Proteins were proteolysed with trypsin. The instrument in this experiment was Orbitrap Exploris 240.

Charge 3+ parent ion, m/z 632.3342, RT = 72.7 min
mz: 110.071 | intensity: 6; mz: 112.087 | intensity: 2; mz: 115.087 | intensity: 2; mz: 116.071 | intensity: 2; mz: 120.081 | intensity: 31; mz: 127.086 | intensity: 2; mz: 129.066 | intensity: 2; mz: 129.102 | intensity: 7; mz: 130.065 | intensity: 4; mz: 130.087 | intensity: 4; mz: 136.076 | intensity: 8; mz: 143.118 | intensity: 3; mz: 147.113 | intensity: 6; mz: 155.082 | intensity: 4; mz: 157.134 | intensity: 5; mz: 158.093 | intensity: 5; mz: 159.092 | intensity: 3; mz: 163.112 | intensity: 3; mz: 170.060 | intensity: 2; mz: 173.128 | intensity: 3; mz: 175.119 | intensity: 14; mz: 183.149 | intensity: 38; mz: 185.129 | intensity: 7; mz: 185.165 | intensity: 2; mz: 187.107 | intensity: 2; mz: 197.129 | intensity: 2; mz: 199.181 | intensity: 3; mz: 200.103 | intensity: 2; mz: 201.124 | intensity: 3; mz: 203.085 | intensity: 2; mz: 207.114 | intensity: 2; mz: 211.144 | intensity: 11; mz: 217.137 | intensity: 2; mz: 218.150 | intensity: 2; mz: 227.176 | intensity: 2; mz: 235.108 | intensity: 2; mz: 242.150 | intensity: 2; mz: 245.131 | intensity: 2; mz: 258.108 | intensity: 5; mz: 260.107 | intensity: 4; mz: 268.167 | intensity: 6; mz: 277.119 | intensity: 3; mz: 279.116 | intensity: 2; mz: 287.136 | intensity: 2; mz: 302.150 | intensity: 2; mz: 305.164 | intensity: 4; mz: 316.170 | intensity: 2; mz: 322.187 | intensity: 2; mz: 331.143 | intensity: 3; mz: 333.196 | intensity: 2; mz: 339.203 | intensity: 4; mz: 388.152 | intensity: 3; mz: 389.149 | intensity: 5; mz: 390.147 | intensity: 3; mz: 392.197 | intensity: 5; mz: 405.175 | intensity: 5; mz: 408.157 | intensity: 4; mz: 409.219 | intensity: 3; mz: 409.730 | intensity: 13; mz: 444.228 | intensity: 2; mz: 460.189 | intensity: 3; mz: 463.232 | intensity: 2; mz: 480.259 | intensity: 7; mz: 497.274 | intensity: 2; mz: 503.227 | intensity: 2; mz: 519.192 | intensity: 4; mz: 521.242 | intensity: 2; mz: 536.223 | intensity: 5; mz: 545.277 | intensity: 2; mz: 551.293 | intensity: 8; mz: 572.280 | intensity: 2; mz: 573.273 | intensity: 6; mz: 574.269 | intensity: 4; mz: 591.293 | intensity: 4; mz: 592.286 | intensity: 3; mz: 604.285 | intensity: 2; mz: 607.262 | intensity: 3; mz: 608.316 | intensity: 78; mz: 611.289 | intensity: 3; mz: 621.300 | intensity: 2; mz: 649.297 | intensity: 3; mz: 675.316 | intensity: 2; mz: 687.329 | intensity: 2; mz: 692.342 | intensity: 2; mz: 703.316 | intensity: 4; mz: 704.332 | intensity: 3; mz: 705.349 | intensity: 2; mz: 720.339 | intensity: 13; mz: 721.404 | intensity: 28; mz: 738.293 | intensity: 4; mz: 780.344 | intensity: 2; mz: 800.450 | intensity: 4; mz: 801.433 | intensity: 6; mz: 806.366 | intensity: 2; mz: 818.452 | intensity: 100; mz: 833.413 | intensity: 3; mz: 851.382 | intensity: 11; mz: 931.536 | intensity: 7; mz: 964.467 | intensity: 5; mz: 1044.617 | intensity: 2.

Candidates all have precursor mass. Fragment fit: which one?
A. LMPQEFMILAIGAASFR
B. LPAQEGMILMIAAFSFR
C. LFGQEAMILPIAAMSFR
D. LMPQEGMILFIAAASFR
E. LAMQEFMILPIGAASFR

Candidate E: LAMQEFMILPIGAASFR.

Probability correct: 99%
Marked peaks:
  112.087 Imm-R-NH3
  120.081 Imm-F
  129.066 GA internal
  157.134 a2
  158.093 y1-NH3
  175.119 y1
  183.149 LP-CO internal
  185.129 b2
  199.181 IL-CO internal
  200.103 GAA internal
  203.085 AM internal
  207.114 SF-CO internal
  211.144 LP internal
  217.137 MI-CO internal
  227.176 IL internal
  235.108 SF internal
  242.150 IGA internal
  245.131 MI internal
  258.108 QE internal
  260.107 MQ internal
  268.167 PIG internal
  277.119 EF internal
  279.116 FM internal
  287.136 GAAS internal
  305.164 y2-NH3
  316.170 b3
  322.187 y2
  331.143 AMQ internal
  339.203 PIGA internal
  389.149 MQE internal
  390.147 EFM-H2O internal
  392.197 y3-NH3
  405.175 QEF internal
  408.157 EFM internal
  409.219 y3
  409.730 y8++
  444.228 b4
  460.189 AMQE internal
  463.232 y4-NH3
  480.259 y4
  497.274 PIGAAS internal
  521.242 EFMI internal
  545.277 a5
  551.293 y5
  573.273 b5
  591.293 y6-NH3
  608.316 y6
  692.342 a6
  703.316 b6-NH3
  720.339 b6
  721.404 y7
  800.450 y8-H2O
  801.433 y8-NH3
  818.452 y8
  851.382 b7
  931.536 y9
  964.467 b8
  1044.617 y10